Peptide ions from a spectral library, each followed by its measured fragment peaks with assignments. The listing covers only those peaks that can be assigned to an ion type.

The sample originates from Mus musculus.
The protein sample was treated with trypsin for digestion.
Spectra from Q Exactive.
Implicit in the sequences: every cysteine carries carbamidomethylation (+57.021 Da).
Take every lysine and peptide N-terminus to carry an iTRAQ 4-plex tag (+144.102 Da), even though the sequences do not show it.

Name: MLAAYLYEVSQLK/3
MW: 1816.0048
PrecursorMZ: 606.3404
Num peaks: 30
102.055 5 immonium E
136.076 84 immonium Y
145.108 5 cleaved tag
216.098 9 int SQ
265.118 6 int YE-CO
276.149 7 b1
291.215 54 y1
293.113 16 int YE
389.234 9 b2
404.299 48 y2
432.277 3 a3
460.271 36 b3
503.314 5 a4
514.348 6 y3-H2O
515.331 18 y3-NH3
531.308 100 b4
532.358 8 y3
601.380 3 y4-H2O
602.363 3 y4-NH3
619.390 52 y4
666.377 21 a5
694.372 91 b5
718.458 22 y5
779.462 4 a6
807.456 46 b6
829.490 4 y6-H2O
847.501 11 y6
970.519 6 b7
1010.564 5 y7
1099.561 6 b8
How sure: 99%

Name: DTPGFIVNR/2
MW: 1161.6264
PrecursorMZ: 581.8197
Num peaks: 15
120.081 12 immonium F
145.109 59 cleaved tag
158.093 15 y1-NH3
175.119 95 y1
260.136 70 b1
272.135 12 y2-NH3
302.149 17 int PGF
333.190 15 a2
361.184 23 b2
572.814 35 prec-H2O++
662.322 22 b5
705.405 28 y6
775.406 16 b6
802.457 100 y7
903.506 56 y8
How sure: 99%

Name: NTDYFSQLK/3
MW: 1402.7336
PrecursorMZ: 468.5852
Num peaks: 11
120.081 100 immonium F
136.076 37 immonium Y
145.108 27 cleaved tag
274.187 15 y1-NH3
291.215 92 y1
404.299 54 y2
475.227 55 b3
515.332 16 y3-NH3
610.296 10 a4
619.390 10 y4
638.289 20 b4
How sure: 99%

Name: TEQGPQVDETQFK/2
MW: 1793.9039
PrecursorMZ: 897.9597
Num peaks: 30
101.071 9 immonium Q
145.108 49 cleaved tag
218.162 42 a1
226.118 28 int PQ
245.076 17 int DE
246.156 50 b1
283.140 18 int QGP
291.214 94 y1
347.203 27 a2
375.201 51 b2
411.199 9 int QGPQ
438.283 100 y2
440.213 13 int PQVD
475.263 32 a3
503.259 53 b3
548.330 15 y3-H2O
549.315 37 y3-NH3
560.280 44 b4
566.343 20 y3
569.256 10 int PQVDE
667.390 45 y4
778.425 19 y5-H2O
785.392 34 b6
796.433 26 y5
911.460 42 y6
1010.526 25 y7
1121.560 14 y8-NH3
1235.640 25 y9
1292.661 20 y10
1403.688 16 y11-NH3
How sure: 99%